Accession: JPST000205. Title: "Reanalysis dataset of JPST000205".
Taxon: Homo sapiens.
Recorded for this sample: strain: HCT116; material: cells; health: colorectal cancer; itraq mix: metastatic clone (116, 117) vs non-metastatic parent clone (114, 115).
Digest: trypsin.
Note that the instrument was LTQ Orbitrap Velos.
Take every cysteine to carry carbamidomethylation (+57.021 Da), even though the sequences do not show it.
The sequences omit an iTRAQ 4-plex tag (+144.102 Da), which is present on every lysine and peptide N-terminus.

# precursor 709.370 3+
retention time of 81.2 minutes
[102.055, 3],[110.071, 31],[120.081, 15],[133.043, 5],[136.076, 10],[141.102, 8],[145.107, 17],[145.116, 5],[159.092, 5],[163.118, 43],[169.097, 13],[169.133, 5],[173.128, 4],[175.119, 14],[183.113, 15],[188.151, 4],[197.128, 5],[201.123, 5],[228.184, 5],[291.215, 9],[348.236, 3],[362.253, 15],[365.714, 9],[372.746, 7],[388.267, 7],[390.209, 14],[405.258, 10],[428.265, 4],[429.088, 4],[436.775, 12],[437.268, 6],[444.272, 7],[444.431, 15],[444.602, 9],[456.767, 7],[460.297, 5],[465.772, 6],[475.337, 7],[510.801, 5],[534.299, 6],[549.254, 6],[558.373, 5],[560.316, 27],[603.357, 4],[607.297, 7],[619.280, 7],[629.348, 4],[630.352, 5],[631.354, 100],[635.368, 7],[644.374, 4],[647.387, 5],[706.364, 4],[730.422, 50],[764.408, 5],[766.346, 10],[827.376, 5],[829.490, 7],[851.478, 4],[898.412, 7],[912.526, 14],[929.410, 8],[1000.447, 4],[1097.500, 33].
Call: TVTNAVVTVPAYFNDSQR 0.99
Modifications: only the fixed ones
Formula: C91[13C]3H148N25[15N]O30
Theoretical neutral mass: 2125.0926 Da
Intensity explained: 54%
Protein match: Heat shock cognate 71 kDa protein (HSPA8, P11142)
Residues the ladder does not order: T1-N4, T8-V9, N14-D15, S16-Q17
Peak identities:
| m/z | ion |
|---|---|
| 120.081 | immonium F |
| 136.076 | immonium Y |
| 141.102 | int(PA-CO) |
| 169.097 | int(PA) |
| 169.133 | int(VP-CO) |
| 173.128 | int(VT-CO) |
| 175.119 | y1 |
| 183.113 | int(VT-H2O) |
| 197.128 | int(VP) |
| 201.123 | int(VT) |
| 390.209 | y3 |
| 428.265 | b3-H2O |
| 549.254 | y9++ |
| 560.316 | b4 |
| 603.357 | a5 |
| 619.280 | y5 |
| 631.354 | b5 |
| 730.422 | b6 |
| 766.346 | y6 |
| 829.490 | b7 |
| 912.526 | b8-H2O |
| 929.410 | y7 |
| 1000.447 | y8 |
| 1097.500 | y9 |